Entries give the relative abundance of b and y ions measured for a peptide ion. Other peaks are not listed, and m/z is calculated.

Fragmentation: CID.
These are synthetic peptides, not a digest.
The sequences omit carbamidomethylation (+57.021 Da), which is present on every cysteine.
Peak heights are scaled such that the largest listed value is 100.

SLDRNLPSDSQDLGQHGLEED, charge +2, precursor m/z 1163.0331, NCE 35
1) [472.25, 3] [b4+]
2) [562.24, 1] [y5+]
3) [586.29, 7] [b5+]
4) [699.38, 42] [b6+]
5) [796.43, 3] [b7+]
6) [813.89, 1] [b15++]
7) [882.42, 17] [b16++]
8) [883.46, 5] [b8+]
9) [884.37, 18] [y8+]
10) [910.93, 20] [b17++]
11) [967.47, 22] [b18++]
12) [997.46, 48] [y9+]
13) [998.49, 100] [b9+]
14) [1005.46, 29] [y18++]
15) [1031.99, 39] [b19++]
16) [1062.98, 6] [y19++]
17) [1085.52, 4] [b10+]
18) [1096.51, 52] [b20++]
19) [1112.49, 10] [y10+]
20) [1119.52, 2] [y20++]
21) [1213.58, 9] [b11+]
22) [1240.54, 2] [y11+]
23) [1327.58, 57] [y12+]
24) [1328.61, 80] [b12+]
25) [1441.69, 22] [b13+]
26) [1442.60, 11] [y13+]
27) [1498.71, 7] [b14+]
28) [1529.64, 2] [y14+]
29) [1626.77, 56] [b15+]
30) [1739.77, 2] [y16+]
31) [1763.83, 7] [b16+]
32) [1853.81, 1] [y17+]

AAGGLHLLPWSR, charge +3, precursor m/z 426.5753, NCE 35
1) [143.08, 39] [b2+]
2) [200.10, 2] [b3+]
3) [254.14, 1] [b6++]
4) [257.12, 1] [b4+]
5) [262.15, 3] [y2+]
6) [273.15, 69] [y4++]
7) [310.68, 4] [b7++]
8) [329.69, 2] [y5++]
9) [367.22, 74] [b8++]
10) [370.21, 1] [b5+]
11) [415.75, 5] [b9++]
12) [448.23, 8] [y3+]
13) [454.76, 5] [y7++]
14) [507.27, 4] [b6+]
15) [508.79, 3] [b10++]
16) [511.30, 7] [y8++]
17) [539.81, 10] [y9++]
18) [545.28, 100] [y4+]
19) [603.84, 63] [y11++]
20) [620.35, 7] [b7+]
21) [658.37, 6] [y5+]
22) [733.44, 23] [b8+]
23) [771.45, 3] [y6+]

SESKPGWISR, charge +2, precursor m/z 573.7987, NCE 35
1) [217.08, 4] [b2+]
2) [262.15, 2] [y2+]
3) [304.11, 3] [b3+]
4) [358.20, 4] [y6++]
5) [375.24, 3] [y3+]
6) [422.25, 6] [y7++]
7) [432.21, 2] [b4+]
8) [465.76, 46] [y8++]
9) [529.26, 2] [b5+]
10) [530.28, 2] [y9++]
11) [561.31, 2] [y4+]
12) [618.34, 4] [y5+]
13) [715.39, 100] [y6+]
14) [772.36, 11] [b7+]
15) [843.48, 2] [y7+]
16) [885.45, 2] [b8+]
17) [930.52, 6] [y8+]
18) [972.48, 1] [b9+]

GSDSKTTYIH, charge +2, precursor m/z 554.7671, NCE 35
1) [156.08, 6] [y1+]
2) [260.09, 2] [b3+]
3) [269.16, 9] [y2+]
4) [288.63, 2] [b6++]
5) [339.16, 2] [b7++]
6) [347.12, 11] [b4+]
7) [381.71, 7] [y6++]
8) [420.69, 2] [b8++]
9) [425.23, 62] [y7++]
10) [432.22, 17] [y3+]
11) [475.21, 17] [b5+]
12) [477.23, 10] [b9++]
13) [482.74, 28] [y8++]
14) [526.26, 27] [y9++]
15) [533.27, 100] [y4+]
16) [576.26, 7] [b6+]
17) [634.32, 45] [y5+]
18) [677.31, 10] [b7+]
19) [762.41, 18] [y6+]
20) [840.37, 21] [b8+]
21) [849.45, 7] [y7+]
22) [953.46, 94] [b9+]
23) [964.47, 4] [y8+]

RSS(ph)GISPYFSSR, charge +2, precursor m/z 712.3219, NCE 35
1) [244.14, 22] [b2+]
2) [262.15, 4] [y2+]
3) [334.64, 1] [b6++]
4) [349.18, 11] [y3+]
5) [411.14, 7] [b3+]
6) [468.16, 3] [b4+]
7) [478.75, 2] [y8++]
8) [496.25, 13] [y4+]
9) [538.23, 2] [b9++]
10) [581.24, 64] [b5+]
11) [590.76, 3] [y10++]
12) [625.27, 3] [b11++]
13) [634.27, 6] [y11++]
14) [659.31, 10] [y5+]
15) [668.28, 14] [b6+]
16) [756.37, 70] [y6+]
17) [765.33, 1] [b7+]
18) [843.40, 93] [y7+]
19) [928.39, 10] [b8+]
20) [956.48, 9] [y8+]
21) [1013.51, 100] [y9+]
22) [1075.46, 8] [b9+]
23) [1162.49, 5] [b10+]
24) [1180.50, 30] [y10+]
25) [1249.52, 2] [b11+]
26) [1267.54, 3] [y11+]